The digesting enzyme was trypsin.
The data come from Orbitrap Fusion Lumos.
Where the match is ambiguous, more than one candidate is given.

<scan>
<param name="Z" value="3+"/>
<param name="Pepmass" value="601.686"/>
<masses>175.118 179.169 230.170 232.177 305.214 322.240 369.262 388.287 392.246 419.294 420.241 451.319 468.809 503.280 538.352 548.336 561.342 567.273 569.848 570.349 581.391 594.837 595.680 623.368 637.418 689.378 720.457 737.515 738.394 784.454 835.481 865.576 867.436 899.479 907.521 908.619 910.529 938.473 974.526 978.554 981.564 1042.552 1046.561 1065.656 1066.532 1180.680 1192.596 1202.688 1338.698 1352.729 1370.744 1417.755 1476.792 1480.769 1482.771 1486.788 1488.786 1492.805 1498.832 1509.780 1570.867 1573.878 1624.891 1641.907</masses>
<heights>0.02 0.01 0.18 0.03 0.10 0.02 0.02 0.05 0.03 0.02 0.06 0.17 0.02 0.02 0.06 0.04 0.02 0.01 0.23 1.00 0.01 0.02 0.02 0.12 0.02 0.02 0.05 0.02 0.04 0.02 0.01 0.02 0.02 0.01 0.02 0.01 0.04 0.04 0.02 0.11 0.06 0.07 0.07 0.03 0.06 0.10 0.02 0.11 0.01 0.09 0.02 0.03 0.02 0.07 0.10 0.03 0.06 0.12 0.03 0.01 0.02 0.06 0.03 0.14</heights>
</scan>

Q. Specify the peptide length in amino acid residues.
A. Length: 9 residues.

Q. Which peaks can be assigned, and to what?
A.
451.32: y1 +K[TMTpro]
623.37: y3 +GD
738.39: y4 +D
867.44: y5 +E
938.47: y6 +A
1066.53: y8 +GA
737.52: b1 +[TMTpro]-K[TMTpro]
369.26: b1 2+
865.58: b3 +GA
468.81: b4 2+ +A
1065.66: b5 +E
1180.68: b6 +D
1352.73: b8 +GD
548.34: y2-H2O
595.68: p-H2O 3+
305.21: tag ion

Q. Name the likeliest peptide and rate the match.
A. [TMTpro]-K[TMTpro]GAAEDGDK[TMTpro]
Estimated probability: 99%
Alternatives: none close

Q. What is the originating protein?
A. B-cell receptor-associated protein 31 (Bcap31, Q61335), residues 159 to 167.